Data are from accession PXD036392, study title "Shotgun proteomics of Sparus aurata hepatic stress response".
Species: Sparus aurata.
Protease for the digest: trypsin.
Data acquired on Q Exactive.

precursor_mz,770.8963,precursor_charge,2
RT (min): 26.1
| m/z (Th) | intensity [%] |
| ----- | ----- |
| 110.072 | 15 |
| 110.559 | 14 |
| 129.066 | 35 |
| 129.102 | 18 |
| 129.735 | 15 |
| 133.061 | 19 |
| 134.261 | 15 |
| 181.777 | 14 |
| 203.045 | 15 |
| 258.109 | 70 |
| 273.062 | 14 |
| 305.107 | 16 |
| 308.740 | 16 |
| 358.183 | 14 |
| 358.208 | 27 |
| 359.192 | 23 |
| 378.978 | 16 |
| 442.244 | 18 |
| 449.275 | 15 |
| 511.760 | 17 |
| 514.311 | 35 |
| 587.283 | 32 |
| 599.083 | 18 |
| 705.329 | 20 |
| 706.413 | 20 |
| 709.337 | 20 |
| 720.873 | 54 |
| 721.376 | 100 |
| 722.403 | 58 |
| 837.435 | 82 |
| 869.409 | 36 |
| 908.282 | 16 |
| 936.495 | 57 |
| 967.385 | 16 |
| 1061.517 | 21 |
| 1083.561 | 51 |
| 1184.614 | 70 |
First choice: AGEVTFVDAHRPNK (prob. 0.99)
Mods: none; Molecular formula: C67H105N21O21; Bonds covered: 9 of 13; Protein: Serine/arginine-rich splicing factor 5 (srsf5a, A0A671YNW8); Protein positions: 221-234
Marked peaks:
110.072: imm. H
129.066: b2
129.102: y1-H2O
258.109: b3
358.208: y3
514.311: y4
587.283: b6-H2O
722.403: y6
837.435: y7
936.495: y8
1083.561: y9
1184.614: y10